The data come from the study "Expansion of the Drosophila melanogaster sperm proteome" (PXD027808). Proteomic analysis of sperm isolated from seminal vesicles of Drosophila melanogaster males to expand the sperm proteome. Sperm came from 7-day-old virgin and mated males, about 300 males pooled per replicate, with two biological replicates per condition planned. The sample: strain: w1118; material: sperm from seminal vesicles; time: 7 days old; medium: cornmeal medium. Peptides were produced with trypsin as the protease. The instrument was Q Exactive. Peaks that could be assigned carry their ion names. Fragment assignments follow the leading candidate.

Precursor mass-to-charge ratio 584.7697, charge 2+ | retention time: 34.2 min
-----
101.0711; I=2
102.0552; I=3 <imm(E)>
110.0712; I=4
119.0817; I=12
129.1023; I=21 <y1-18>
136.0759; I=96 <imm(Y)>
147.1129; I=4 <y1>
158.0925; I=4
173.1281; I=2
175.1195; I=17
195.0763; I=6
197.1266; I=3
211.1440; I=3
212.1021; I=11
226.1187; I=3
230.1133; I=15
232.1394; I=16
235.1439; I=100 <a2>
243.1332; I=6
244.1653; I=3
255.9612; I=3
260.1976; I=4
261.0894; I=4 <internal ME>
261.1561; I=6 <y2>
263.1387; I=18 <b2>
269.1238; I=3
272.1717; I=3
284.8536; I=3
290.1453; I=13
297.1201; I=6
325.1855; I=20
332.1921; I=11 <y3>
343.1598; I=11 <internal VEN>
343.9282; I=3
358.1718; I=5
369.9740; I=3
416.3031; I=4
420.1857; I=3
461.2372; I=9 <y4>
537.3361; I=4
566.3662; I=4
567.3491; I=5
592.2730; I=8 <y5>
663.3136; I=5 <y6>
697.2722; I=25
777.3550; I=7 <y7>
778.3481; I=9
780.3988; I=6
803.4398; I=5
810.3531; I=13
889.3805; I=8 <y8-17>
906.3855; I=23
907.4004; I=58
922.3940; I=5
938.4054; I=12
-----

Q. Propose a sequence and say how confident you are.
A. YVENAMEANK
Confidence: 0.99
Next best: none

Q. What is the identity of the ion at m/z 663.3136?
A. The peak at m/z 663.3136 comes from y6, that is, the last 6 residues (AMEANK), charge 1+.

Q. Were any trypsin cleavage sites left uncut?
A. Zero.